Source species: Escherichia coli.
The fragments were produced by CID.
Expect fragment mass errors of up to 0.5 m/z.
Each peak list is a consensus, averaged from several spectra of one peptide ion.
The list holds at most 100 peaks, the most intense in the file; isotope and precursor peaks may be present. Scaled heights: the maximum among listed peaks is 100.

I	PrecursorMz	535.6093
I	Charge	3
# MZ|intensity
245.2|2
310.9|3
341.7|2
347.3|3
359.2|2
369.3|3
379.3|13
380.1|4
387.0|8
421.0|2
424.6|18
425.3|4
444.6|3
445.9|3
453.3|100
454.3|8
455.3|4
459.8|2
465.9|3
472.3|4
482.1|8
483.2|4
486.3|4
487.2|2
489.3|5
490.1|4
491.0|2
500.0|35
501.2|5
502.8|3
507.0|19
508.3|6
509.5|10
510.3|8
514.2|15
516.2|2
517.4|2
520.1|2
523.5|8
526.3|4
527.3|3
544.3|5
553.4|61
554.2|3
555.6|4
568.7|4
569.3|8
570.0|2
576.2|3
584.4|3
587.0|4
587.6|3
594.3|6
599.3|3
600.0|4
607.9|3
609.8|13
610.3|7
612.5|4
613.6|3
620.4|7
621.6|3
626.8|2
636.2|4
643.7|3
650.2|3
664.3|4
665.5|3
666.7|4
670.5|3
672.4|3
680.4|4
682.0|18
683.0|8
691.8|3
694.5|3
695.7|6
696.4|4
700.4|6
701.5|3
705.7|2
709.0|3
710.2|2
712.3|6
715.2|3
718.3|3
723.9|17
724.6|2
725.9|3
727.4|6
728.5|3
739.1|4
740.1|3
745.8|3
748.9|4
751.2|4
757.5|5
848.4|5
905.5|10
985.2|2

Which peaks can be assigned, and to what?
y3 or b8++ 379.3 | y7++ 424.6 | y8++ 453.3 | b5 500.0 | y4 507.0 | y10++ 553.4 | y11++ 609.8 | y5 620.4 | y5 isotope 621.6 | b7 700.4 | b7 isotope 701.5 | y13++ 723.9 | b8 757.5 | y7 848.4 | y8 905.5

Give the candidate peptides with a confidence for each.
SADLISIGPMLQGM(+15.99)R [confident]

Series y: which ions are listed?
y4, y5, y7, y8, y10, y11 and y13.

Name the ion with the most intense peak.
You are looking at y8++ at m/z 453.3, which corresponds to the last 8 residues (GPMLQGMR), charge 2+.